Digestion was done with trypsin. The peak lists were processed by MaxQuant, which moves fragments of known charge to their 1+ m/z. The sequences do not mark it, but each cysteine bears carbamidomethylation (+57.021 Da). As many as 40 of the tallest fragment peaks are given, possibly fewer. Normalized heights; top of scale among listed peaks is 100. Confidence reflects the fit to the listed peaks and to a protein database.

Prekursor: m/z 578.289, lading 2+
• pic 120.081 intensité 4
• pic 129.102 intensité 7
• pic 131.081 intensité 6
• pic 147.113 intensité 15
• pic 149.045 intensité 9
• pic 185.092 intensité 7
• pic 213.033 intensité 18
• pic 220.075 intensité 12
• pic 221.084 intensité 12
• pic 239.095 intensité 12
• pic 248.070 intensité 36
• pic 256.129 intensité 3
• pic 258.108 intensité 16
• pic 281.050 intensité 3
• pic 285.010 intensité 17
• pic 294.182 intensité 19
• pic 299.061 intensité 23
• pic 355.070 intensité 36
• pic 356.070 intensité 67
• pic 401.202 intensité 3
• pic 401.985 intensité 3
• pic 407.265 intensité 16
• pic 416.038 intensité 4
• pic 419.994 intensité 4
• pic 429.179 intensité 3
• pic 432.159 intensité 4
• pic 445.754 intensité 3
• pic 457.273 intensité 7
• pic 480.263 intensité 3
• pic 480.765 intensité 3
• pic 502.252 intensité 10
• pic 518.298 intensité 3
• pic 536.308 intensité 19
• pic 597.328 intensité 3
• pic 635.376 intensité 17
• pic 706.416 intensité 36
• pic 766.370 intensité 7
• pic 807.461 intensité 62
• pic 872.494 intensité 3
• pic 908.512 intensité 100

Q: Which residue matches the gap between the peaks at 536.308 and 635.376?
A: Between the peaks lies a gap of 99.068, matching valine (V), for which the residue mass is 99.068.

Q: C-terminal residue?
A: K, lysine.

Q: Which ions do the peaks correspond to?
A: 147.113 [y1] | 294.182 [y2] | 407.265 [y3] | 536.308 [y4] | 635.376 [y5] | 706.416 [y6] | 807.461 [y7] | 908.512 [y8] | 248.070 [b2] | 129.102 [y1-18] | 518.298 [y4-18] | 445.754 [y8-18^2] | 432.159 [b4-18] | 220.075 [a2] | 401.202 [int. TAVE] | 120.081 [Imm-F]

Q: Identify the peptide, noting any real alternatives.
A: {"SCTTAVELFK": 0.99}